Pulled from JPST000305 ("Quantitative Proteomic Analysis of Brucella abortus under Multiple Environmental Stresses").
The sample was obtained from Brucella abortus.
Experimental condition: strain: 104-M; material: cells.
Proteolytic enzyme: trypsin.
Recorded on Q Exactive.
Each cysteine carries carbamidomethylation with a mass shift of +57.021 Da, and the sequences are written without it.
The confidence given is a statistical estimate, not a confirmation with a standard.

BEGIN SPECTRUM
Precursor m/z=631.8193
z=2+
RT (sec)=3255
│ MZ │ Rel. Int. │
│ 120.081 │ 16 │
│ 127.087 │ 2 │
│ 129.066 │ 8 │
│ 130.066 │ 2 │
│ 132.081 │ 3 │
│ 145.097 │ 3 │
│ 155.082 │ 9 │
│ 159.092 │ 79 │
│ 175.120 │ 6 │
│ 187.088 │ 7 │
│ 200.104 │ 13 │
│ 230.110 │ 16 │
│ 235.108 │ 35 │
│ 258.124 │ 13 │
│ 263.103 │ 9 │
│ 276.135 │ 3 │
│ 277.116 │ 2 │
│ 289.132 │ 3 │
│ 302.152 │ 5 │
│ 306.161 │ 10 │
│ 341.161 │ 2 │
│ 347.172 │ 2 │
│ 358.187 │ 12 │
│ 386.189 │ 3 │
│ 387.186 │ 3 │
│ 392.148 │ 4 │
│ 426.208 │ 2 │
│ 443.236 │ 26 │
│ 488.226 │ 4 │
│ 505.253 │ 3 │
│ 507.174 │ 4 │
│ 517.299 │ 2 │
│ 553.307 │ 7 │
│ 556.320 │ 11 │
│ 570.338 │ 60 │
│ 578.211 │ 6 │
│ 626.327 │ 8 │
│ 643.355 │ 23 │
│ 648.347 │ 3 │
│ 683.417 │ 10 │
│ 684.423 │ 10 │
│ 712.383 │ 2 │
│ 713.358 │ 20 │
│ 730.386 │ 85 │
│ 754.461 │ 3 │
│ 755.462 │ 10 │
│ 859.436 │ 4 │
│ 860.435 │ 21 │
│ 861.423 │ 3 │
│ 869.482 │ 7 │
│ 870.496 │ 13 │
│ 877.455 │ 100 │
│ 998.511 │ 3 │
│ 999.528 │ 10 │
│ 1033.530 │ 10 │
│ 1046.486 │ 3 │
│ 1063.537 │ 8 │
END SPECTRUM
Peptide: GAAWFSSIGRPN (99%)
Modified residues: none; Molecular formula: C57H83N17O16; Monoisotopic mass: 1261.6204 Da; Cleavages seen: 8 of 11; Termini: one end was not made by the enzyme; Order not fixed by the main ion series: G1-A2, G9-R10, P11-N12
Assigned peaks: imm(F) = 120.08 | b2 = 129.07 | imm(W) = 159.09 | b3 = 200.10 | y2 = 230.11 | int(FS) = 235.11 | int(AW) = 258.12 | a4 = 358.19 | b4 = 386.19 | y4-NH3 = 426.21 | y4 = 443.24 | y5 = 556.32 | y6-NH3 = 626.33 | y6 = 643.36 | y7-H2O = 712.38 | y7-NH3 = 713.36 | y7 = 730.39 | y8-H2O = 859.44 | y8-NH3 = 860.44 | y8 = 877.46 | b10 = 1033.53 | y9 = 1063.54